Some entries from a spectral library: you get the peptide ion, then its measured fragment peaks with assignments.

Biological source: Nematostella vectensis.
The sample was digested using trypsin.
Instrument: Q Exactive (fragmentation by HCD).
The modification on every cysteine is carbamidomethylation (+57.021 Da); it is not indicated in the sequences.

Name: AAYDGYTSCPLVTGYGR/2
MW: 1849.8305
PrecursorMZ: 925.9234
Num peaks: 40
136.076 70 imm. Y
143.082 10 b2
175.119 6 y1
213.160 6 LV internal
232.141 11 y2
233.129 3
235.108 3 AY internal
261.124 11
279.098 16 YD internal
306.145 6 b3
315.130 7
322.140 3 GYT internal
336.121 14 YDG internal
350.134 6 AYD internal
376.223 6
407.155 7 AYDG internal
421.171 8 b4
433.172 3
447.261 10
450.198 6 a5
452.226 24 y4
453.175 3
471.186 4
478.192 14 b5
525.198 6
553.273 70 y5
613.259 7 a6
641.253 5 b6
652.342 17 y6
742.307 3 b7
862.477 100 y8
862.646 3
1022.509 35 y9
1091.533 3 y10-H2O
1109.537 65 y10
1210.588 83 y11
1291.662 19
1373.651 11 y12
1430.668 23 y13
1545.700 16 y14
Confidence in the match: 99%

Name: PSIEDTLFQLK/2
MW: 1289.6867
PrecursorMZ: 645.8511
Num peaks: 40
110.072 26
120.081 37 imm. F
129.102 37 y1-H2O
130.086 18 y1-NH3
147.113 32 y1
157.097 45 a2
167.082 26 b2-H2O
173.129 17
183.149 19
185.092 70 b2
197.128 13
199.181 10
201.124 12
211.143 13
215.139 65
243.134 100
248.160 16
260.198 15 y2
280.165 19 b3-H2O
344.181 14
383.192 12
388.257 12 y3
427.216 11 b4
472.778 28
473.280 42
514.797 19
523.801 20
535.326 14 y4
734.415 24
735.415 26
749.456 12 y6
848.503 15
864.481 21 y7
944.551 25
945.550 49
993.523 35 y8
1046.602 21
1047.588 15
1106.605 19 y9
1193.640 26 y10
Confidence in the match: 99%